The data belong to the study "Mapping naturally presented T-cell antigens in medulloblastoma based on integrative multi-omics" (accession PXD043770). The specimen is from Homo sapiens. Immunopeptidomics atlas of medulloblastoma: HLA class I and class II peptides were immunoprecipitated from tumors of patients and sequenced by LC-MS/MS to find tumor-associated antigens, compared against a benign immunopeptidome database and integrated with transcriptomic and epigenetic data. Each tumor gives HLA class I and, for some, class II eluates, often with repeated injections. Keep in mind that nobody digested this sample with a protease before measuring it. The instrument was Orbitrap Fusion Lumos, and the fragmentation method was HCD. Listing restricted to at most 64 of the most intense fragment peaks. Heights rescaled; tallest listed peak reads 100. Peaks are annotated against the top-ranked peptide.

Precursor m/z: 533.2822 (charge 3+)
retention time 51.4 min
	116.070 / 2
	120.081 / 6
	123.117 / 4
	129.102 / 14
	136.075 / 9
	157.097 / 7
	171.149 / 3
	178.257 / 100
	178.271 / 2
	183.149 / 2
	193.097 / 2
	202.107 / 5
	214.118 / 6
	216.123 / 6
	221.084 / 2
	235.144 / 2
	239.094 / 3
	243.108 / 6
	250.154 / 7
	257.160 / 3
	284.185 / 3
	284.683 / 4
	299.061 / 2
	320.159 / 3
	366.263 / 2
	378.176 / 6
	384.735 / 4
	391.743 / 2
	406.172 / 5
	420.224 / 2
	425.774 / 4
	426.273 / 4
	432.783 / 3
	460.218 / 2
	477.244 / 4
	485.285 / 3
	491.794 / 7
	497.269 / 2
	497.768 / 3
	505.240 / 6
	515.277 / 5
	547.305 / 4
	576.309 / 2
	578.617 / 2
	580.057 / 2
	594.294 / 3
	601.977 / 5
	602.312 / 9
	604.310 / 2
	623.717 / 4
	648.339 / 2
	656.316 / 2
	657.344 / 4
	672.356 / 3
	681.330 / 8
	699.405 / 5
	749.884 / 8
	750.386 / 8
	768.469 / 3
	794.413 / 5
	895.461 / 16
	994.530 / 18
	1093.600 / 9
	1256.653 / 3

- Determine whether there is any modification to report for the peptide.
  No reportable modification.

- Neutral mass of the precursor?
  Mass (neutral) 1596.825 Da, computed as (m/z − 1.00728) × 3.

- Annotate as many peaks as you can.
  - a2, 129.102
- immonium Y, 136.075
- b2, 157.097
- b3, 214.118
- y2, 243.108
- int(GYV), 320.159
- a6, 477.244
- y9^2, 497.768
- b6, 505.240
- y10^2, 547.305
- a7, 576.309
- y5, 594.294
- b7, 604.310
- y12-H2O^2, 648.339
- y12^2, 657.344
- y6, 681.330
- y15^2, 749.884
- y15^2+i, 750.386
- y7, 794.413
- y8, 895.461
- y9, 994.530
- y10, 1093.600
- y11, 1256.653

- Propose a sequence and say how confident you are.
  VGGAGYVVTISHTIHS
Conf.: 0.99

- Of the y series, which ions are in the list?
  y2, y5, y6, y7, y8, y9, y10, y11, y12 and y15.

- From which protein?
  VWFA and cache domain-containing protein 1 (CACHD1, Q5VU97), residues 779 to 794.